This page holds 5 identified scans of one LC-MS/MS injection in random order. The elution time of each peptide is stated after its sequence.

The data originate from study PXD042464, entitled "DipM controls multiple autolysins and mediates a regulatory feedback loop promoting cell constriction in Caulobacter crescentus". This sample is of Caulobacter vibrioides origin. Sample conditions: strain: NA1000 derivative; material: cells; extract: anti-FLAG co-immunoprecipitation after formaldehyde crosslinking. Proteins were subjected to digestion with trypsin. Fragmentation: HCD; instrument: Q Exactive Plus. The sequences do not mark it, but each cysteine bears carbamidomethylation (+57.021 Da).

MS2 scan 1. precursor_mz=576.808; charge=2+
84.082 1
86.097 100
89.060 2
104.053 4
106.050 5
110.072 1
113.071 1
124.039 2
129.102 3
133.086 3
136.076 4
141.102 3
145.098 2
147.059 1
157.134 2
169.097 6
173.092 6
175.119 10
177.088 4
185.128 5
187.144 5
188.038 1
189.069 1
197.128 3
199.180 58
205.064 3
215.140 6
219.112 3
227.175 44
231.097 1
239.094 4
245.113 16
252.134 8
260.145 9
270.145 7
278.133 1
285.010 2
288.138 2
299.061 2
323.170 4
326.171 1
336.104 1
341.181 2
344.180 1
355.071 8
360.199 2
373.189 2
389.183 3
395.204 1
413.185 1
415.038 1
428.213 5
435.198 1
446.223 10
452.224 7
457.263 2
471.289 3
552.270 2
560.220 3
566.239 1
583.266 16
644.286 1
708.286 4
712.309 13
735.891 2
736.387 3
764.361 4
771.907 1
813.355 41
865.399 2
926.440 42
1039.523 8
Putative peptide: ILITEMGGYR
Assignment confidence: high, 99%
Ion assignments:
86.10 → imm. L/I
104.05 → imm. M
136.08 → imm. Y
175.12 → y1
187.14 → internal IT-CO
189.07 → internal MG
197.13 → internal IT-H2O
199.18 → a2
215.14 → internal IT
227.18 → b2
231.10 → internal TE
326.17 → internal ITE-H2O
344.18 → internal ITE
395.20 → y3
435.20 → y4-NH3
452.22 → y4
457.26 → internal LITE
566.24 → y5-NH3
583.27 → y5
712.31 → y6
813.36 → y7
926.44 → y8
1039.52 → y9
Elution time: 39.4 minutes

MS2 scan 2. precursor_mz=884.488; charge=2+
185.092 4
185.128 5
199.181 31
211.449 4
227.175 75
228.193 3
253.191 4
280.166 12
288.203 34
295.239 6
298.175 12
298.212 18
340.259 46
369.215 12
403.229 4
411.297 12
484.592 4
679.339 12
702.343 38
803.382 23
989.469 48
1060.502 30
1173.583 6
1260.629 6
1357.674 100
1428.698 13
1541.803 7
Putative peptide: LLLAPSLAWTPSDDLR
Assignment confidence: high, 99%
Ion assignments:
185.09 → internal PS
185.13 → internal LA
199.18 → a2
227.18 → b2
280.17 → internal PSL-H2O
288.20 → y2
298.18 → internal PSL
298.21 → internal LLA
340.26 → b3
369.22 → internal LAPS
403.23 → y3
411.30 → b4
679.34 → y12 2+
702.34 → y6
803.38 → y7
989.47 → y8
1060.50 → y9
1173.58 → y10
1260.63 → y11
1357.67 → y12
1428.70 → y13
1541.80 → y14
Elution time: 67.2 minutes

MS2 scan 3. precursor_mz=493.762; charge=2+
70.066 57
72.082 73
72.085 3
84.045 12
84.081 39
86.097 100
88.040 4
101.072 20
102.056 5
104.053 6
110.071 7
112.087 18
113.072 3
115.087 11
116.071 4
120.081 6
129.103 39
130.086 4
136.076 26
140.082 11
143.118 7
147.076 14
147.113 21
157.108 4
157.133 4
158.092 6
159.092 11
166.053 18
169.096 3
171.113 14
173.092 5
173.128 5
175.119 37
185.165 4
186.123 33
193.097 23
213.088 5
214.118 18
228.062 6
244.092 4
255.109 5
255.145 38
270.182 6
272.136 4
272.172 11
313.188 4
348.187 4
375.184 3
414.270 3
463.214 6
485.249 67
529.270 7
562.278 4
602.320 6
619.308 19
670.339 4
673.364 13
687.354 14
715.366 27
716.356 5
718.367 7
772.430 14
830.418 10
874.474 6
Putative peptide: RDLSGWPR
Assignment confidence: high, 98%
Ion assignments:
70.07 → imm. P
86.10 → imm. L/I
88.04 → imm. D
112.09 → imm. R-NH3
157.11 → y1-H2O
158.09 → y1-NH3
159.09 → imm. W
175.12 → y1
255.11 → b2-NH3
255.15 → y2-NH3
272.14 → b2
272.17 → y2
485.25 → prec-NH3 2+
529.27 → b5
830.42 → y7
Elution time: 22.3 minutes

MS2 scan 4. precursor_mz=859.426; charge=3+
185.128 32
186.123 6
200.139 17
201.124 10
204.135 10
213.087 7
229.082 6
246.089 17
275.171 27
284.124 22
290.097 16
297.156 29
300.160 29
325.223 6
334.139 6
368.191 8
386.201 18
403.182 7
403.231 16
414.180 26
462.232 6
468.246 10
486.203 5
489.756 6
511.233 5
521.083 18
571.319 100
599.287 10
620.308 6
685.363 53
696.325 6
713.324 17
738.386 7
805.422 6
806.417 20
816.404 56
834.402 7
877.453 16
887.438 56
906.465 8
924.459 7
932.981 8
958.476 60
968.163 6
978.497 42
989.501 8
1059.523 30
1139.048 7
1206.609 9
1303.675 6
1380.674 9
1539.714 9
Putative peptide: LADPAMNPVKGEFFTAAMNPAQAGK
Assignment confidence: high, 99%
Ion assignments:
185.13 → b2
186.12 → y2-H2O
204.14 → y2
213.09 → internal DP
246.09 → internal MN
275.17 → y3
284.12 → internal ADP
297.16 → internal PAQ
300.16 → b3
325.22 → internal PVK
334.14 → internal GEF
368.19 → internal PAQA
386.20 → y4-NH3
403.23 → y4
414.18 → internal PAMN
462.23 → internal KGEF
468.25 → b5
511.23 → internal PAMNP
571.32 → y6
599.29 → b6
685.36 → y7
713.32 → b7
816.40 → y8
834.40 → y16 2+
887.44 → y9
958.48 → y10
989.50 → y19 2+
1059.52 → y11
1139.05 → y22 2+
1206.61 → y12
1539.71 → y15
Elution time: 51.4 minutes

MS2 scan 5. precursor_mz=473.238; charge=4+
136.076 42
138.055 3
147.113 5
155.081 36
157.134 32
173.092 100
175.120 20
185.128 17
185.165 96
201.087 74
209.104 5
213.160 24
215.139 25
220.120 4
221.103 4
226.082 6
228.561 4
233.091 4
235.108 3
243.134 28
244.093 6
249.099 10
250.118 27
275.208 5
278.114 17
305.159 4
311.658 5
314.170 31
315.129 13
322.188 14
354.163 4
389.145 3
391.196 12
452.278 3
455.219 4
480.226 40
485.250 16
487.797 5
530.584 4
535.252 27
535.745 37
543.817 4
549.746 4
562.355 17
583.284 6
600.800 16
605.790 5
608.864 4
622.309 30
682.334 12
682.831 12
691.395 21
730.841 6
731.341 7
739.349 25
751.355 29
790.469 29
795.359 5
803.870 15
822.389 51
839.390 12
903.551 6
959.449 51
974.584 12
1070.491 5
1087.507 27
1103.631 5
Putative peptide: VLAENYLQHAEHYFR
Assignment confidence: high, 99%
Ion assignments:
136.08 → imm. Y
157.13 → internal LA-CO
173.09 → internal AE-CO
175.12 → y1
185.13 → internal LA
185.17 → a2
201.09 → internal AE
209.10 → internal HA
213.16 → b2
226.08 → internal EN-H2O
243.13 → y3 2+
244.09 → internal EN
250.12 → internal NY-CO
278.11 → internal NY
305.16 → y2-NH3
311.66 → y4 2+
314.17 → internal LAE
315.13 → internal AEN
322.19 → y2
391.20 → internal NYL
455.22 → y10 3+
480.23 → y7 2+
485.25 → y3
535.25 → y8-H2O 2+
535.75 → y8-NH3 2+
600.80 → y9 2+
622.31 → y4
682.33 → y10 2+
682.83 → y10 2+ M+1
730.84 → y11-NH3 2+
731.34 → y11-NH3 2+ M+1
739.35 → y11 2+
751.36 → y5
795.36 → y12-NH3 2+
803.87 → y12 2+
822.39 → y6
839.39 → y13 2+
959.45 → y7
1070.49 → y8-NH3
1087.51 → y8
Elution time: 43.9 minutes